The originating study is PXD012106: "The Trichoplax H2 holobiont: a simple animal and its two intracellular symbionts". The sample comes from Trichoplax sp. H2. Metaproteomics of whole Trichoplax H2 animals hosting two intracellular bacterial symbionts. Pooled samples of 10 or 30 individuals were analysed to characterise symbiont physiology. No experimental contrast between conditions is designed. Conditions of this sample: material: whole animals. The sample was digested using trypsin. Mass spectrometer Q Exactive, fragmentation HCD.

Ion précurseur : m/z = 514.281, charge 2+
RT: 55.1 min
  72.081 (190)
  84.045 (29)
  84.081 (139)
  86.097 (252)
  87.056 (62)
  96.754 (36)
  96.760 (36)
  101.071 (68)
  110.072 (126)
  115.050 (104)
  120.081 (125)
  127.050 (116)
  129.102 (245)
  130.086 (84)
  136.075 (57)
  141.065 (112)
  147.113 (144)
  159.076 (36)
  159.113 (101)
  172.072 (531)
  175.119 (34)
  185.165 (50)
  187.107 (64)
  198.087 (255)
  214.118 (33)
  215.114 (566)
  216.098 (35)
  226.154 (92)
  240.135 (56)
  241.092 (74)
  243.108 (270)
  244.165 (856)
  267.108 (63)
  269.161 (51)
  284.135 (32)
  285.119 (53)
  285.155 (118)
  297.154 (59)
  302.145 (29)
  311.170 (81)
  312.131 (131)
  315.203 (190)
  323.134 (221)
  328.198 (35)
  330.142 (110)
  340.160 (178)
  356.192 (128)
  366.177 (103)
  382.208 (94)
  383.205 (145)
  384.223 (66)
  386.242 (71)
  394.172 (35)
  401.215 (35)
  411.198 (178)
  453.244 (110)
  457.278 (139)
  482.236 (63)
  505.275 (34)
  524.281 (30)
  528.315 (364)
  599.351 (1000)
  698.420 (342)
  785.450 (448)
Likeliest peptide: GGGASVAAAAAPK
How sure: near certain, 99%
Modifications: none
Elemental formula: C43H74N14O15
Explained intensity: 76%
Backbone bonds with an ion: 11 of 12
Residues whose order the peaks leave open: none
Annotation: {"72.081": "imm V", "84.081": "imm K-NH3", "87.056": "a2", "115.050": "b2", "129.102": "y1-H2O", "130.086": "y1-NH3", "141.065": "internal-AS-H2O", "147.113": "y1", "159.076": "internal-AS", "159.113": "internal-SV-CO", "172.072": "b3", "187.107": "internal-SV", "198.087": "internal-GAS-H2O", "214.118": "internal-AAA", "215.114": "a4", "216.098": "internal-GAS", "226.154": "y2-H2O", "240.135": "internal-AAP", "243.108": "b4", "244.165": "y2", "285.155": "internal-AAAA", "302.145": "a5", "311.170": "internal-AAAP", "312.131": "b5-H2O", "315.203": "y3", "330.142": "b5", "384.223": "y9-H2O++", "386.242": "y4", "411.198": "b6-H2O", "457.278": "y5", "482.236": "b7-H2O", "505.275": "p-H2O++", "528.315": "y6", "599.351": "y7", "698.420": "y8", "785.450": "y9"}